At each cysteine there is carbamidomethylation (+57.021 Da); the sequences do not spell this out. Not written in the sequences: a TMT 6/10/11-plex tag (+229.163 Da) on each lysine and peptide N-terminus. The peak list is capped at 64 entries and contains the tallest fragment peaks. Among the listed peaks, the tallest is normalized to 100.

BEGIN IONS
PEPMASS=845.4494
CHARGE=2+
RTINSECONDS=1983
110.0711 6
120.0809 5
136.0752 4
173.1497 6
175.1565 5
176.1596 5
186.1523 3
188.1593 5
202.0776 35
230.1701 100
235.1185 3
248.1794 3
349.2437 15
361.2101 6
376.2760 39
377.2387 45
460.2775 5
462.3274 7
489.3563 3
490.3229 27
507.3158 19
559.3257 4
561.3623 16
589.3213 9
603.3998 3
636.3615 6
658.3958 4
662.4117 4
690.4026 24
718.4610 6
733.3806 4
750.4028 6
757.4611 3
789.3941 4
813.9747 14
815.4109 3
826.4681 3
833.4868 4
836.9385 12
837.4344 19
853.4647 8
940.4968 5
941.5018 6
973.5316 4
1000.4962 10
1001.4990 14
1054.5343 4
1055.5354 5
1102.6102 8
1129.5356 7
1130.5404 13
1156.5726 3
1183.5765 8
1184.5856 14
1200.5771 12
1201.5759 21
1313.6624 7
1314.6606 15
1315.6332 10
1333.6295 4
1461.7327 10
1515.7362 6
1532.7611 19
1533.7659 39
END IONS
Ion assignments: y1 (376.28), y2 (507.32), y3 (636.36), y4 (750.40), y5 (837.43), y6 (1000.50), y7 (1129.54), y8 (1200.58), y9 (1313.66), b1 (377.24), b2 (490.32), b3 (561.36), b4 (690.40), b5 (853.46), b6 (940.50), b7 (1054.53), b8 (1183.58), y4-NH3 (733.38), a1 (349.24), a2 (462.33), a4 (662.41), prec-NH3(2+) (836.94), immonium F (120.08), immonium Y (136.08), whole tag (230.17), b6 iso1 (941.50)
ID: FIAEYSNEMK
How sure: almost certain, 99%
Modifications: only the fixed ones
Calculated monoisotopic mass: 1688.8849 Da
Intensity explained: 56%
Cleavages seen: 9 of 9
Protein match: GDP-mannose pyrophosphatase (nudK, A0AAD0YYE8)
Neutral mass: 1688.884 Da
Termini: one end was not made by the enzyme
Order not fixed by the main ion series: none

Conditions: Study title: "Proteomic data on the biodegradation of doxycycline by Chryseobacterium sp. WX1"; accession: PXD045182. Sample origin: Chryseobacterium sp. P567. Experimental condition: strain: WX1; material: cells; time: 24 h; medium: doxycycline degradation medium. Protease used: trypsin. Which instrument and fragmentation? Orbitrap Exploris 480 and HCD.